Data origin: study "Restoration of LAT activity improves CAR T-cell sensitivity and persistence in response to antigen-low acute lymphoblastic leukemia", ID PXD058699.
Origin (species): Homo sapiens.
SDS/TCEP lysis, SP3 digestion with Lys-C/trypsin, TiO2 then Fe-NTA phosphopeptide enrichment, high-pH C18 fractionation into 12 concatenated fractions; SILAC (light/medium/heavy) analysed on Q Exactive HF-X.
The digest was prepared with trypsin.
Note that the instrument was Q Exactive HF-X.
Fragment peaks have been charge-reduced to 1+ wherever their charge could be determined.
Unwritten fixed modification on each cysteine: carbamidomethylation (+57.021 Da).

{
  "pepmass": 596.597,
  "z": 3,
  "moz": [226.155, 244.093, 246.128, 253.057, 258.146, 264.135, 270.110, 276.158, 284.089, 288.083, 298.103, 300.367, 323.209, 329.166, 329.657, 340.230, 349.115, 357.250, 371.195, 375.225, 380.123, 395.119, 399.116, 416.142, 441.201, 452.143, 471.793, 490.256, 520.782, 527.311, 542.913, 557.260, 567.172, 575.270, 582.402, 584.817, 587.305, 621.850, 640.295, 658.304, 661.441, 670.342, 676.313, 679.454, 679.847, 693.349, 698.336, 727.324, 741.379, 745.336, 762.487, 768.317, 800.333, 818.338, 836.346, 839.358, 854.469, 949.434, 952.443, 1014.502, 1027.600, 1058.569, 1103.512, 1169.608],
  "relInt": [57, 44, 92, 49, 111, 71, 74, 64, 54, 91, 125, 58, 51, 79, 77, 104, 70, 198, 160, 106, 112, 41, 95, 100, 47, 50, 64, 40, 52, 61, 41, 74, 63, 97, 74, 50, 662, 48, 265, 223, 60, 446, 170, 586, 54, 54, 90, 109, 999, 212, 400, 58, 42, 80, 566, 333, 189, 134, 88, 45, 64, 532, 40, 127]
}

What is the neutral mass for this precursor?
The expression (m/z − 1.00728) × 3 evaluates to 1786.769 Da.

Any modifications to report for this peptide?
Yes, the peptide carries phosphorylation on T10.

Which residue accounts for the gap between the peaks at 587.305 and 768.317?
For a gap of 181.012, the match is threonine (T) with phosphorylation, with residue mass 181.014.

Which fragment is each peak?
y2 276.158; y3 375.225; y4 490.256; y5 587.305; y6 768.317; y7 839.358; y8 952.443; b2 258.146; b5 575.270; b6 676.313; b7 836.346; b8 949.434; y6-H3PO4 670.342; y7-H3PO4 741.379; y7-H3PO4 2+ 371.195; y8-H3PO4 854.469; y9-H3PO4 1014.502; b5-H2O 557.260; b6-H2O 658.304; b6-H2O 2+ 329.657; b7-H2O 818.338; b10-H3PO4 1103.512; int(AT(+79.97)) 253.057; int(PDVE) 441.201

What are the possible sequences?
#1 KEETSTCIAT(+79.97)PDVEK	very high

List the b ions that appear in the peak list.
b2, b5, b6, b7 and b8.